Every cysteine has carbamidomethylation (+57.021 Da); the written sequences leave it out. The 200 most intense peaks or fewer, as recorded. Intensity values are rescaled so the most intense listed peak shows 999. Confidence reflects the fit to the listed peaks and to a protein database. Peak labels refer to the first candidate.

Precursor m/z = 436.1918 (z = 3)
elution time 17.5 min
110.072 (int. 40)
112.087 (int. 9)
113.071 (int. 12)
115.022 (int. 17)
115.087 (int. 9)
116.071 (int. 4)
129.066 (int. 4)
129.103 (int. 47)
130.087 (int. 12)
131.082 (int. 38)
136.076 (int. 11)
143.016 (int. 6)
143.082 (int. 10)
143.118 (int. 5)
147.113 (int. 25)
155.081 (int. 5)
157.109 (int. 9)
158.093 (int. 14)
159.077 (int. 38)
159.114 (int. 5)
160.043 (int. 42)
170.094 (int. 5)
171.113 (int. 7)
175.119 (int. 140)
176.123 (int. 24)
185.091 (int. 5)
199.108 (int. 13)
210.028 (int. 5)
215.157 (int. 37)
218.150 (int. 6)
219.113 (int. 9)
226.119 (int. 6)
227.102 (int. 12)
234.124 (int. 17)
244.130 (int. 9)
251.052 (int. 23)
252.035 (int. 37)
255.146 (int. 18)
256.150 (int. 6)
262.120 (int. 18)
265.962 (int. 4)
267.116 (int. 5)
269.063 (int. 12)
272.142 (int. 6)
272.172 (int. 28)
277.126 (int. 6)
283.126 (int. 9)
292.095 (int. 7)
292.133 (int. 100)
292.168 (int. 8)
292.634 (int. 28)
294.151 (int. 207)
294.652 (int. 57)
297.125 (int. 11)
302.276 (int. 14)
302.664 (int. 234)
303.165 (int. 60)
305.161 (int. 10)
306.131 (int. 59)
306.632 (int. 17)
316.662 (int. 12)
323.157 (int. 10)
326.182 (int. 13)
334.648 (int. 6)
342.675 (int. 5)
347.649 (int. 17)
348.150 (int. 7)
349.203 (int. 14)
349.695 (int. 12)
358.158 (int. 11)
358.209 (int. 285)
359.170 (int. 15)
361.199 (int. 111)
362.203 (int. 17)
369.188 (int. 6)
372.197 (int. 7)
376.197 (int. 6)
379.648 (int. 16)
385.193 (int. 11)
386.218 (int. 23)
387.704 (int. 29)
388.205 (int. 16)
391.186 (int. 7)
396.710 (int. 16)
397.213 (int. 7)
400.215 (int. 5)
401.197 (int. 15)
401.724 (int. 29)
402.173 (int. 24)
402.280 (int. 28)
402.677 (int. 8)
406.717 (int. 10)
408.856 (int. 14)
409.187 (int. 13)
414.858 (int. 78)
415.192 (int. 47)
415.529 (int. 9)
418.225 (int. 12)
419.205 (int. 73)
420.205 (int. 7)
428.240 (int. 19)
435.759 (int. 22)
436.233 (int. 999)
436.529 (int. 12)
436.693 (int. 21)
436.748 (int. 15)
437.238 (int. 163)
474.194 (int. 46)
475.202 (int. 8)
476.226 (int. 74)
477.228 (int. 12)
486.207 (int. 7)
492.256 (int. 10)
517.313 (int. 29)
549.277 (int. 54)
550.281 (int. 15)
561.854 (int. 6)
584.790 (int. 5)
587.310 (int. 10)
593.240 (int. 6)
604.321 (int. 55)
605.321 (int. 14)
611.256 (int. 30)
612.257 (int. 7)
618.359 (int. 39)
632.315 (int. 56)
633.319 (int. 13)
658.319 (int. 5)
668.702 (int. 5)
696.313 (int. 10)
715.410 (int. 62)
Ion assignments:
175.119: y1
272.172: y2
386.218: y3
549.277: y4
696.313: y5
359.170: b3
474.194: b4
611.256: b5
306.131: b5(2+)
379.648: b6(2+)
157.109: y1-H2O
158.093: y1-NH3
255.146: y2-NH3
369.188: y3-NH3
632.315: y5-CH4SO
593.240: b5-H2O
297.125: b5-H2O(2+)
414.858: p-CH4SO(3+)
110.072: imm H
112.087: imm R-NH3
136.076: imm Y
176.123: y1 isotope
256.150: y2-NH3 isotope
306.632: b5(2+) isotope
415.192: p-CH4SO(3+) isotope
415.529: p-CH4SO(3+) 2nd isotope
475.202: b4 isotope
550.281: y4 isotope
612.257: b5 isotope
633.319: y5-CH4SO isotope
Leading candidate: SRDDHM(+15.99)YNPR
Match confidence: very high
Alternative assignments: none close
PTMs: oxidation on M6; Calculated monoisotopic mass: 1305.5520 Da; Precursor mass error: +1.2 ppm; Bonds covered: 7 of 9; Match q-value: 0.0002; Observed mass: 1305.554 Da; Order taken from the database: S1-D3

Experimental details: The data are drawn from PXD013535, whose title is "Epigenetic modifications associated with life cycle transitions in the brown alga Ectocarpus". The sample comes from Ectocarpus siliculosus. The protease here was trypsin. How were the spectra acquired? On Q Exactive HF-X, using HCD.